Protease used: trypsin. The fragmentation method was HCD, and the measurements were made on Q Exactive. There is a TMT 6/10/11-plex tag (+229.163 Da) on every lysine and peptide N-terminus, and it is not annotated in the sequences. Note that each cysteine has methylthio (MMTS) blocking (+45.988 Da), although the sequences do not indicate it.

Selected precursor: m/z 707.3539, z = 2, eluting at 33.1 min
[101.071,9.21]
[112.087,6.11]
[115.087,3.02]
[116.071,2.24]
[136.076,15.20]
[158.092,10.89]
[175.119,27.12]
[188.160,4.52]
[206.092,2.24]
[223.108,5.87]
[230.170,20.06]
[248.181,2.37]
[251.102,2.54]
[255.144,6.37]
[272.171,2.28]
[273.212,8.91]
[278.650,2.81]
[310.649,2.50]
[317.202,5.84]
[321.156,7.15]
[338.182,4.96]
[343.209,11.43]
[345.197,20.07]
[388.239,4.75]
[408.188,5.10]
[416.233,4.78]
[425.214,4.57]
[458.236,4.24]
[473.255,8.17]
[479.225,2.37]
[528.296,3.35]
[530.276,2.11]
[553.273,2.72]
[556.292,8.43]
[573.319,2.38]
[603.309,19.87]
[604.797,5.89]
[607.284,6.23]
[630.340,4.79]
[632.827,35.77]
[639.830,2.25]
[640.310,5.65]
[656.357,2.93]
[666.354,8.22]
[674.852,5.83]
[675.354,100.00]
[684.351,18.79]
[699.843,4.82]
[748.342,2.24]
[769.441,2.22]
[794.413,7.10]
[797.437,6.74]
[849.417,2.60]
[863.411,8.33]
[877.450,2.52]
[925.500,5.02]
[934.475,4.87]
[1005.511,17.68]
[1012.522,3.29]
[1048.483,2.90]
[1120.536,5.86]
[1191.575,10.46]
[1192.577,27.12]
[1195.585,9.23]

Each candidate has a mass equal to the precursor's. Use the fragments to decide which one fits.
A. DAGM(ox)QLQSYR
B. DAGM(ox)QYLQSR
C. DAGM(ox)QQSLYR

DAGM(ox)QLQSYR (A). b and y ions matched in the spectrum: 10 for A, 7 for B and 8 for C.

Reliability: 99%
Interpreted peaks: 175.119: y1, 338.182: y2, 425.214: y3, 553.273: y4, 666.354: y5, 794.413: y6, 345.197: b1, 416.233: b2, 473.255: b3, 748.342: b5, 158.092: y1-17, 321.156: y2-17, 408.188: y3-17, 877.450: y7-64, 934.475: y8-64, 1005.511: y9-64, 556.292: b4-64, 684.351: b5-64, 797.437: b6-64, 1012.522: b8-64, 317.202: a1, 388.239: a2, 675.354: p-64(2+), 101.071: imm(Q), 112.087: imm(R-17), 136.076: imm(Y), 230.170: tag ion